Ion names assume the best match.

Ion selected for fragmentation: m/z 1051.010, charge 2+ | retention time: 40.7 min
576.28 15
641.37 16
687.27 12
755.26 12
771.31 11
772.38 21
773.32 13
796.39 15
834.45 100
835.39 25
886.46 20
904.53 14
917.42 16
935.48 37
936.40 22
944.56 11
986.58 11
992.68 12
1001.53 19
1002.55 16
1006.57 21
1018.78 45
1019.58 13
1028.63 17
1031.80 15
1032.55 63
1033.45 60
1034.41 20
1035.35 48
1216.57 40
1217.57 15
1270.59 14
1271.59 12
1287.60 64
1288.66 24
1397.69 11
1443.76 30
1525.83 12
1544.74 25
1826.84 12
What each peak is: 576.28 (y_5) | 917.42 (y_8 +NVQ) | 1216.57 (y_11 +GNQ) | 1287.60 (y_12 +A) | 1443.76 (y_14 +GV) | 1544.74 (y_15 +T) | 1397.69 (b_15) | 1525.83 (b_16 +Q) | 1826.84 (b_19 +GED) | 687.27 (y_6-17) | 1270.59 (y_12-17) | 1006.57 (y_20-18(2+)) | 641.37 (b_7-17) | 796.39 (b_9-18) | 1217.57 (y_11 iso1) | 1271.59 (y_12-17 iso1) | 1288.66 (y_12 iso1)
Likeliest peptide: AGISN[Deamidated]LTGVAGNQNVQGEDQK
Match confidence: 75%
Precursor neutral mass: 2100.005 Da

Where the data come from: The sample under study is from Chlamydomonas reinhardtii. Experimental condition: run type: fraction series; material: whole cells; fraction: 50. Protein digestion was performed with trypsin. The fragments were produced by CID. Low-resolution MS/MS; allow 0.5 m/z on fragment masses.